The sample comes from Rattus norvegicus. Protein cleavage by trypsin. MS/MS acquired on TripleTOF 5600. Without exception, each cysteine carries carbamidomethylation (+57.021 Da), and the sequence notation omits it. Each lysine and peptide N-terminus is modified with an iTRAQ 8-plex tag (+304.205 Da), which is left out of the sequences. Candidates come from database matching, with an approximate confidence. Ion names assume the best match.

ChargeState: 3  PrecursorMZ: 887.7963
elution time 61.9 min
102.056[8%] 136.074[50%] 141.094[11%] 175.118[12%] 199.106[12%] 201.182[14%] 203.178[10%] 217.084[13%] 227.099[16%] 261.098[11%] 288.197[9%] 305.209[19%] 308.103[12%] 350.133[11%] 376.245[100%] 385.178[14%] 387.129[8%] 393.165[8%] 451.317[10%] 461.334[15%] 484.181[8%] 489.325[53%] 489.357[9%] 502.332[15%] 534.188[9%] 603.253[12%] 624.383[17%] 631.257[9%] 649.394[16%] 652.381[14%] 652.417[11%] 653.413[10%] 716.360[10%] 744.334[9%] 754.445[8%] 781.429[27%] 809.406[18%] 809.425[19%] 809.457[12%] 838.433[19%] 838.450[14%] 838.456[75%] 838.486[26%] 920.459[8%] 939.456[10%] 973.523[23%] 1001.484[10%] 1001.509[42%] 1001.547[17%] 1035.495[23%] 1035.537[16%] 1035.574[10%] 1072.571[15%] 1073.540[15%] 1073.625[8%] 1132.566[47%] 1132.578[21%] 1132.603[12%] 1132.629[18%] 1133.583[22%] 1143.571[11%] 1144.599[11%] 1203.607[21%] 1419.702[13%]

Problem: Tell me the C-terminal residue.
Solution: That is arginine (R).

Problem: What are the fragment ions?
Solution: y1 +R = 175.12; y2 +L = 288.20; y4 +LT = 502.33; y5 +F = 649.39; y6 +C = 809.43; y8 +PE = 1035.54; y9 +P = 1132.58; y10 +A = 1203.61; y12 +TD = 1419.70; y20^2 = 1143.57; b1 +A = 376.25; b2 +L = 489.33; b3 +Y = 652.38; b4 +E = 781.43; b5 +G = 838.46; b6 +Y = 1001.51; b7 +A = 1072.57; y7-H2O = 920.46; a2 = 461.33; a6 = 973.52; int PE-CO = 199.11; int PE = 227.10; int CF = 308.10; int YEG = 350.13; int PEC = 387.13; int PPEC = 484.18; int PPECFL = 744.33; imm(E) = 102.06; imm(Y) = 136.07; intact tag = 305.21; y9 iso1 = 1133.58

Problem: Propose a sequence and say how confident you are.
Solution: ALYEGYAAVTDAPPECFLTLR
Confidence in the match: secure, 99%

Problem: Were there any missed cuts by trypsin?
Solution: No.

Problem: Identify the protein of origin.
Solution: Dipeptidyl peptidase 3 (Dpp3, O55096), residues 639 to 659 (other genes whose proteins hold it: 2).

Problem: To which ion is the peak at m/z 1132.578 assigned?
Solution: m/z 1132.578: y9, the last 9 residues (PPECFLTLR), charge 1+.

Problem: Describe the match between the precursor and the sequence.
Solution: Theoretical m/z 887.7894; mass error +7.8 ppm.